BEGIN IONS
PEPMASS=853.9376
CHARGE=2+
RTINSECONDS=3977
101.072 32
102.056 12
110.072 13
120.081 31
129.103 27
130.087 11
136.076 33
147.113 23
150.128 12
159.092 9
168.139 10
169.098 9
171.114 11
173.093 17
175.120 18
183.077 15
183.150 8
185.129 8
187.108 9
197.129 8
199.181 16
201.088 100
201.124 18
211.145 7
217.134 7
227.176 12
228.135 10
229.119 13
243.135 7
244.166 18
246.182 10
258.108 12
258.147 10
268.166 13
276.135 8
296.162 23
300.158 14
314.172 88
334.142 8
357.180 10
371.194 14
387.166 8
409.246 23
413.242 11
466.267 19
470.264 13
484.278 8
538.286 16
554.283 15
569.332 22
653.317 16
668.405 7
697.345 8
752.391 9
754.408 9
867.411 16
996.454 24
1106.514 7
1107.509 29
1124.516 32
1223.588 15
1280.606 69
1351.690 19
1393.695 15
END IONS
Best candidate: EALLGVQEDVDEYVK
Confidence: 99%
Intensity explained: 65%; Cleavages seen: 13 of 14; Taxon: Homo sapiens
Peak assignments:
147.11 → y1
246.18 → y2
409.25 → y3
538.29 → y4
653.32 → y5
752.39 → y6
867.41 → y7
996.45 → y8
1124.52 → y9
1223.59 → y10
1280.61 → y11
1393.70 → y12
697.35 → y12 2+
201.09 → b2
314.17 → b3
484.28 → b5
129.10 → y1-H2O
130.09 → y1-NH3
1106.51 → y9-H2O
183.08 → b2-H2O
296.16 → b3-H2O
466.27 → b5-H2O
102.06 → a1
173.09 → a2
171.11 → LG internal
185.13 → AL internal
199.18 → LL-CO internal
227.18 → LL internal
228.14 → VQ internal
258.11 → QE internal
357.18 → VQE internal
101.07 → imm(Q)
136.08 → imm(Y)

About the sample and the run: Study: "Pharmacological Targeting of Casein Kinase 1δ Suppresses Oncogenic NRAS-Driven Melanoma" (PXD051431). Species sampled: Homo sapiens. Digestion of the proteins employed trypsin. How were the spectra acquired? On Q Exactive, using HCD.